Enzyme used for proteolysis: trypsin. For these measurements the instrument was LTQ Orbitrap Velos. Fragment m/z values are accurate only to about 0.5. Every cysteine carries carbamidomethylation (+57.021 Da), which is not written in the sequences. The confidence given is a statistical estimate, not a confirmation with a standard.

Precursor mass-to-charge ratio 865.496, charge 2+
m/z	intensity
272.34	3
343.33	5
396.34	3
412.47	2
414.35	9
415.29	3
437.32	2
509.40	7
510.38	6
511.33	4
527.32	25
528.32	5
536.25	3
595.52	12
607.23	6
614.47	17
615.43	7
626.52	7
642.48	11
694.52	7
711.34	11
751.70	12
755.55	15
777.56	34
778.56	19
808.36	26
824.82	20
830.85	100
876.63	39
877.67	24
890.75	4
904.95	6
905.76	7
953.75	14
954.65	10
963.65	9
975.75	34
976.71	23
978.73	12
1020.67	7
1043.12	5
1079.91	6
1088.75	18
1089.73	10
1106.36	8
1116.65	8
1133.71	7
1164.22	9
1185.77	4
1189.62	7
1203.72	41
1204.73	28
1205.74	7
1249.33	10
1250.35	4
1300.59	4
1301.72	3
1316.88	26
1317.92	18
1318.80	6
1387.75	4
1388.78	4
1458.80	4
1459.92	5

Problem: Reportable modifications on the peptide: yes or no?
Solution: No, none.

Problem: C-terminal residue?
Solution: Arginine (R)

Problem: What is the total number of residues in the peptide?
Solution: Residue count: 16.

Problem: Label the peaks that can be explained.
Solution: 272.34 = y2+; 343.33 = y3+; 614.47 = y6+; 777.56 = y7+; 876.63 = y8+; 975.75 = y9+; 1088.75 = y10+; 751.70 = y14++; 808.36 = y15++; 642.48 = b6+; 755.55 = b7+; 953.75 = b9+; 1116.65 = b10+; 1387.75 = b13+; 694.52 = b13++; 1458.80 = b14+; 414.35 = b4+ or y4+; 527.32 = y5+ or b5+; 1203.72 = y11+ or b11+; 1316.88 = y12+ or b12+; 615.43 = y6+ isotope; 778.56 = y7+ isotope; 877.67 = y8+ isotope; 954.65 = b9+ isotope; 976.71 = y9+ isotope; 1089.73 = y10+ isotope; 1388.78 = b13+ isotope; 1459.92 = b14+ isotope

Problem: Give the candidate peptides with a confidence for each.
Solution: DLGKIDLVVYSLAAPR (prob. 0.99)

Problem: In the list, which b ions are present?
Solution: b6, b7, b9, b10, b13 and b14.

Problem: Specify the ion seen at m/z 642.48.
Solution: The signal at m/z 642.48 is annotated b6+: the first 6 residues (DLGKID), charge 1+.

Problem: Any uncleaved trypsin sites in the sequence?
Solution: 1 left uncut: after K4.

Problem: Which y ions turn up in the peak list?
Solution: y2, y3, y6, y7, y8, y9, y10, y14 and y15.